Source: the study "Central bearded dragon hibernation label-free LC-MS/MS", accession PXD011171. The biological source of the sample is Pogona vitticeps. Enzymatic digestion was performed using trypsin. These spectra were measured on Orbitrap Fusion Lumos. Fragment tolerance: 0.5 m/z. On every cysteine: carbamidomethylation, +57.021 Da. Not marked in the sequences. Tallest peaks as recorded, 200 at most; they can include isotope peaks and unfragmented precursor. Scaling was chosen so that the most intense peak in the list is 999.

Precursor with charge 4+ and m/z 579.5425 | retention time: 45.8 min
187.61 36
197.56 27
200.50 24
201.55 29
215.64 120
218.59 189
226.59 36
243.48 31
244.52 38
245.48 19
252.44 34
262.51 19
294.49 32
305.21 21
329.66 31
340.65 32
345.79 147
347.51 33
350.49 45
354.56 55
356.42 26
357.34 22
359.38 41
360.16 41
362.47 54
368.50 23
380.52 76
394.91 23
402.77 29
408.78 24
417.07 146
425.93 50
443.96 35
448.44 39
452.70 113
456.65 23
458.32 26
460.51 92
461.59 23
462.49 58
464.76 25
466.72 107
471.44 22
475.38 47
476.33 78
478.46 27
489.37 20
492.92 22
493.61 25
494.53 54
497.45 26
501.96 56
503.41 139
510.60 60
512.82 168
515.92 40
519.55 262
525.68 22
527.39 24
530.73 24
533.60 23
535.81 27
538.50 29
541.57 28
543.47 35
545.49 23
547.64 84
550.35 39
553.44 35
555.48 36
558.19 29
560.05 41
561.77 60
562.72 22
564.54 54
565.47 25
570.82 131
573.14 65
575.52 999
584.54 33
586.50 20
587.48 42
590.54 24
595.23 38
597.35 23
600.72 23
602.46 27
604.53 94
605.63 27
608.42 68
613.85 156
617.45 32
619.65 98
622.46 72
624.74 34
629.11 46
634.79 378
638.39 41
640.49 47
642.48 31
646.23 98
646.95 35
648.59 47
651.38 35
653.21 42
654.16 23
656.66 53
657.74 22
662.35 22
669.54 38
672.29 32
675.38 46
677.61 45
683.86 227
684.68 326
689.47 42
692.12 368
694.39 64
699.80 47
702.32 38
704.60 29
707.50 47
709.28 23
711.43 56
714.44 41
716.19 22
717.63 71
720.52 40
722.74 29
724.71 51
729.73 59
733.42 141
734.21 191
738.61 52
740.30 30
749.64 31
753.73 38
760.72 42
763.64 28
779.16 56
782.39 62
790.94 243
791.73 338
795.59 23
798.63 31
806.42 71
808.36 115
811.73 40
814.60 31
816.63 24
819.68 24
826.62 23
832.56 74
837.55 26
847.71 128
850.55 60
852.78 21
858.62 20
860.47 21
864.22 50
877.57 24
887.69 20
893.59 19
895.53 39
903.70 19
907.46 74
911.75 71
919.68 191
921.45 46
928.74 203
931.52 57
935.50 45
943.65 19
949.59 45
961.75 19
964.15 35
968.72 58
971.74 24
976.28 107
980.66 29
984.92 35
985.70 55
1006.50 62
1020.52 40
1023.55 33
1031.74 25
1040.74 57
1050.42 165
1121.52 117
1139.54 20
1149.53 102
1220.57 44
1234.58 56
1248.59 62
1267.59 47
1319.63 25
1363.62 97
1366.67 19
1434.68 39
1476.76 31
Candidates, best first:
1. ELHNKIDVVDEERYDIEAK 99%
Molecular formula: C100H159N27O36 | Protein's organism: Pogona vitticeps | Measured neutral mass: 2314.141 Da
Labelled peaks: y4+ at 460.51 | y8+ at 1023.55 | y10+ at 1267.59 | y10++ at 634.79 | y11+ at 1366.67 | y11++ at 683.86 | y12++ at 733.42 | y13++ at 790.94 | y14++ at 847.71 | y16+++ at 646.23 | y17+++ at 692.12 | b8+ at 949.59 | b15++ at 928.74 | b15+++ at 619.65 | b15-H2O++ at 919.68 | y4+ isotope at 461.59